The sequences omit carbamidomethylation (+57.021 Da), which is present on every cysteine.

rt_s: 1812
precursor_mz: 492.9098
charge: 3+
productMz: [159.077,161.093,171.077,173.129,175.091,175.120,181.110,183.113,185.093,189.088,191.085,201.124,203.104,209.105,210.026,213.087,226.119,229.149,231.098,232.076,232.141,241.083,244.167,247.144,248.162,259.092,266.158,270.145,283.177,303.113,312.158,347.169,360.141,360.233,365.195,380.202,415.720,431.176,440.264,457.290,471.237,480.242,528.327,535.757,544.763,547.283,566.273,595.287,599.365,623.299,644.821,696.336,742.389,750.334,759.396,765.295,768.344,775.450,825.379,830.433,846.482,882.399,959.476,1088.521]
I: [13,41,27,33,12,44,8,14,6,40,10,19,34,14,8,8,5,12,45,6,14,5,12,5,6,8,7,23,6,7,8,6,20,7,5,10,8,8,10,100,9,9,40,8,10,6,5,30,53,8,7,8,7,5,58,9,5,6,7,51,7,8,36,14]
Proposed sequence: STVTEEACAAPGKR
Posterior probability: 99%
Next best: none
Molecular formula: C59H101N19O23S; Calculated mass: 1475.7038 Da; Precursor mass error: +2.5 ppm; Matched intensity: 80%; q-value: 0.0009
Fragment annotation: 161.09 (a2) | 171.08 (b2-H2O) | 173.13 (int(TV-CO)) | 175.12 (y1) | 183.11 (int(TV-H2O)) | 189.09 (b2) | 201.12 (int(TV)) | 203.10 (int(TE-CO)) | 213.09 (int(TE-H2O)) | 226.12 (int(APG)) | 229.15 (y4(2+)) | 231.10 (int(TE)) | 232.08 (int(AC)) | 241.08 (int(EE-H2O)) | 259.09 (int(EE)) | 270.15 (b3-H2O) | 283.18 (int(PGK)) | 303.11 (int(ACA)) | 360.14 (int(TEE)) | 360.23 (y3) | 380.20 (y7(2+)) | 415.72 (y8(2+)) | 431.18 (int(TEEA)) | 440.26 (y4-NH3) | 457.29 (y4) | 471.24 (y9-H2O(2+)) | 480.24 (y9(2+)) | 528.33 (y5) | 535.76 (y10-H2O(2+)) | 544.76 (y10(2+)) | 595.29 (y11(2+)) | 599.37 (y6) | 644.82 (y12(2+)) | 759.40 (y7) | 830.43 (y8) | 959.48 (y9) | 1088.52 (y10)

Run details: The sample was obtained from Bombyx mori. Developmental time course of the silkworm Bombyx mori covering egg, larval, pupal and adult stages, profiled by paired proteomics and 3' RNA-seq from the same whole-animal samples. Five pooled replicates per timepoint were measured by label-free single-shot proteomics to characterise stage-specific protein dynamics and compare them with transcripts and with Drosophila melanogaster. Experimental condition: material: whole animal; time: pupa, day 3 post-pupation; stage: pupa. The peptides result from digestion with trypsin. Instrument: Orbitrap Exploris 480 (fragmentation by HCD).